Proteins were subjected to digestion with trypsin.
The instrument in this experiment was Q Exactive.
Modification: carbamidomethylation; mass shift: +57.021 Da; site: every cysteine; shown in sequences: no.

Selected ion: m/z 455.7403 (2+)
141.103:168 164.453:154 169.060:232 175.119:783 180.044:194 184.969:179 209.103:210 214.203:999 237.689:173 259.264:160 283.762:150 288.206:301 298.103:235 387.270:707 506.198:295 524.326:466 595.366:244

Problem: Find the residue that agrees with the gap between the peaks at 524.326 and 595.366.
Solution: The spacing of 71.040 matches alanine (A), whose residue mass is 71.037.

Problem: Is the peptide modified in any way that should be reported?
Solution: No, none.

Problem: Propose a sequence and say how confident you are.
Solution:
  EGEAHVIR 0.99

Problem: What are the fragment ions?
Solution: 169.060 = b2-H2O+ | 175.119 = y1+ | 209.103 = int(AH) | 298.103 = b3-H2O+ | 387.270 = y3+ | 506.198 = b5-H2O+ | 524.326 = y4+ | 595.366 = y5+

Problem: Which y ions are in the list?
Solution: y1, y3, y4 and y5.

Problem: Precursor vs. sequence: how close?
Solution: Error in ppm: -0.9 (calculated m/z 455.7407).

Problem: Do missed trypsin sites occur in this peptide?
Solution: Missed cleavages: none.

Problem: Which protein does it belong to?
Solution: Beta-carbonic anhydrase 1 (mtcA1, P9WPJ7), residues 50 to 57.